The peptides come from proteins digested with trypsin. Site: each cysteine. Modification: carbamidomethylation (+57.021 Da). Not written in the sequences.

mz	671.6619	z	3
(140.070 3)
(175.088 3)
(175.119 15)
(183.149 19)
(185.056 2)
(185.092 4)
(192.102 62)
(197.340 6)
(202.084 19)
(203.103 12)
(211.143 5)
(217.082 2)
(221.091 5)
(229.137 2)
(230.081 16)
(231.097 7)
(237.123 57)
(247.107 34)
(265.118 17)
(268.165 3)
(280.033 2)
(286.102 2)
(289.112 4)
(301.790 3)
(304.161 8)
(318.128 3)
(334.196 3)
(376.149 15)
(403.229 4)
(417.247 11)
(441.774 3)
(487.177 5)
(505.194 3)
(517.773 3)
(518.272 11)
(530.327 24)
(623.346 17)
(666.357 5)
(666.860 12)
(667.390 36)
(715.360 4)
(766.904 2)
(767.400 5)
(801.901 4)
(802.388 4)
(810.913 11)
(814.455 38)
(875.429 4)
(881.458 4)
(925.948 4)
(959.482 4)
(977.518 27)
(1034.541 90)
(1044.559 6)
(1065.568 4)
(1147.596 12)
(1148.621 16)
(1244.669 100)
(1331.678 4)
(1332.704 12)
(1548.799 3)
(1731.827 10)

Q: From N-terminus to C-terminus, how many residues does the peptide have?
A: It has 17 residues.

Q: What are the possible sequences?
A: YTESSNSPIGYFHLLER
Chance of being right: 99%
Runners-up: none found

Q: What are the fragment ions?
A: {"y1": 175.119, "internal PI-CO": 183.149, "internal SP": 185.092, "internal SN": 202.084, "internal TE-CO": 203.103, "internal PI": 211.143, "internal ES": 217.082, "internal GY": 221.091, "internal TE": 231.097, "a2": 237.123, "b2-H2O": 247.107, "b2": 265.118, "internal PIG": 268.165, "internal SSN": 289.112, "y2": 304.161, "internal TES": 318.128, "y5 2+": 334.196, "b3-H2O": 376.149, "y3": 417.247, "y8 2+": 517.773, "y4": 530.327, "y11 2+": 666.357, "y5": 667.390, "y14-NH3 2+": 801.901, "y6": 814.455, "y7": 977.518, "y8": 1034.541, "y10": 1244.669, "y15-NH3": 1731.827}

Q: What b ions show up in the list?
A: b2.

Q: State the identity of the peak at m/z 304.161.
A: m/z 304.161 corresponds to y2, i.e. the last 2 residues (ER), charge 1+.

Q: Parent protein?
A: 5'-deoxynucleotidase (SMACR_01136, A0A8S8ZU13), residues 46 to 62.

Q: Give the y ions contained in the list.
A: y1, y2, y3, y4, y5, y6, y7, y8, y10 and y11.